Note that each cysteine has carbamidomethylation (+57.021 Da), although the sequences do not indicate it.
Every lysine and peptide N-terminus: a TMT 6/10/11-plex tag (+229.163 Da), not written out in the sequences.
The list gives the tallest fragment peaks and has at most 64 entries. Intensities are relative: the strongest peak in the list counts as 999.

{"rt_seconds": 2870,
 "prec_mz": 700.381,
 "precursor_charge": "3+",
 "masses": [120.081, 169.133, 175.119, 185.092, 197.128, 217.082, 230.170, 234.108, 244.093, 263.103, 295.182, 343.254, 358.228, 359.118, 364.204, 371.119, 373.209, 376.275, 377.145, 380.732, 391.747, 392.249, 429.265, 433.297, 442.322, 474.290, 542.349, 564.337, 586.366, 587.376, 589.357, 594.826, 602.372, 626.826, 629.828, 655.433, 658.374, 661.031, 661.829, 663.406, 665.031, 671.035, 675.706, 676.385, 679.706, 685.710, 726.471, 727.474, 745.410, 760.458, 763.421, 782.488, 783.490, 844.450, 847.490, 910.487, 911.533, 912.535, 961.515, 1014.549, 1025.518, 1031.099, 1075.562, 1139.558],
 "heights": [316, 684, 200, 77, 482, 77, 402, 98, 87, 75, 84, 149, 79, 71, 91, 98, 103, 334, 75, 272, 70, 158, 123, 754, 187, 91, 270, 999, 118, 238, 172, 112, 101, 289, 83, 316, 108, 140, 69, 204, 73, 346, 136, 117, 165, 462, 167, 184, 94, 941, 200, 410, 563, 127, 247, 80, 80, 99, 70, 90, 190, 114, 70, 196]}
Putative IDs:
#1 IVM(+15.99)SSFDNLSPVMGK (prob. 0.99)
PTMs: oxidation on M3
Elemental formula: C87[13C]8H157N19[15N]2O27S2
Monoisotopic mass: 2098.1208 Da
From protein: Uncharacterized protein (E8L03_10545, A0ABX6NGD6)
Location: 10-24
Organism: Oceanidesulfovibrio marinus
Neutral mass: 2098.121 Da
Fragment matches: 120.08 -> imm. F, 169.13 -> int PV-28, 185.09 -> int SP, 197.13 -> int PV, 230.17 -> cleaved tag, 263.10 -> int FD, 343.25 -> b1, 376.28 -> y1, 377.15 -> int FDN, 380.73 -> y5^2+, 433.30 -> y2, 442.32 -> b2, 564.34 -> y3, 589.36 -> b3, 658.37 -> b4-18, 663.41 -> y4, 676.39 -> b4, 745.41 -> b5-18, 760.46 -> y5, 763.42 -> b5, 847.49 -> y6, 910.49 -> b6, 961.52 -> b7-64, 1025.52 -> b7, 1075.56 -> b8-64, 1139.56 -> b8
Apparently also in the isolation window: QALLAGDDTAEPVLNALR [z=3] - 175.12 -> y1, 429.27 -> b2, 542.35 -> b3, 586.37 -> y5, 655.43 -> b4, 726.47 -> b5, 782.49 -> y7, 783.49 -> b6, 911.53 -> y8

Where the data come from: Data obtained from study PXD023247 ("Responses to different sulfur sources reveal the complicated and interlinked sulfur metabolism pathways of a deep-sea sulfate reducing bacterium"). The sample under study is from Oceanidesulfovibrio marinus. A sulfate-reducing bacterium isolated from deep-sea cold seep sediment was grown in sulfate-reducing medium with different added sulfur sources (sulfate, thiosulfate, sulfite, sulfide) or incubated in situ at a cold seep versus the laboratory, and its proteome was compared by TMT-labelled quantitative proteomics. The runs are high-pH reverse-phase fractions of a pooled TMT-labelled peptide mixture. Experimental condition: run type: fraction series; strain: CS1; material: cells. The proteins underwent trypsin digestion. Spectra from Q Exactive Plus, fragmentation method HCD.